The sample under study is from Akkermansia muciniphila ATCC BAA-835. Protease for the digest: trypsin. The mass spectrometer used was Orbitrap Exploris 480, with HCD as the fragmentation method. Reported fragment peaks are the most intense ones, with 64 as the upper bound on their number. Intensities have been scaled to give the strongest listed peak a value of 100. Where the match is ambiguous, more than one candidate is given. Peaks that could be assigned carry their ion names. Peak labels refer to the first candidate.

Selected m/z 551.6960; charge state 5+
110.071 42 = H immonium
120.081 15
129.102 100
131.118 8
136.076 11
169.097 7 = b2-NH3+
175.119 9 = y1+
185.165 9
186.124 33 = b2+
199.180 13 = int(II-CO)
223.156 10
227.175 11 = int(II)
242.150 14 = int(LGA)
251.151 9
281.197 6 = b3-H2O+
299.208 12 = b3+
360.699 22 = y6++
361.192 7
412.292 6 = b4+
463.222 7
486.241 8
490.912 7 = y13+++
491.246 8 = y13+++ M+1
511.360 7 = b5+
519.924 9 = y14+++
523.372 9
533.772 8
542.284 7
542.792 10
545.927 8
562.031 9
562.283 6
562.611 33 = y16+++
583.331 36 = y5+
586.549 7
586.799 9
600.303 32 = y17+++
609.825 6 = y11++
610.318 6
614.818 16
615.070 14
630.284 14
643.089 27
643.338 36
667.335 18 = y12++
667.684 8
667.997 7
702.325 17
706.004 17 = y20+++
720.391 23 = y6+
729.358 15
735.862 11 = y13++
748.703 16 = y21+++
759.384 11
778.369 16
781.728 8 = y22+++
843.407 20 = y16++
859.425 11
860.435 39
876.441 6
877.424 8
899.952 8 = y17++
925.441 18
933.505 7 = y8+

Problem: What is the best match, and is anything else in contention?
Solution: GKIIVKDCVLGASHDDAVNVHGTHLR
How sure: 99%
Also possible: n/a
Likely also present: HITDYVFSDSKGER, 3+, precursor 551.93. Ions: 251.151 (b2+) | 630.284 (b5+) | 729.358 (b6+) | 778.369 (y7+) | 925.441 (y8+)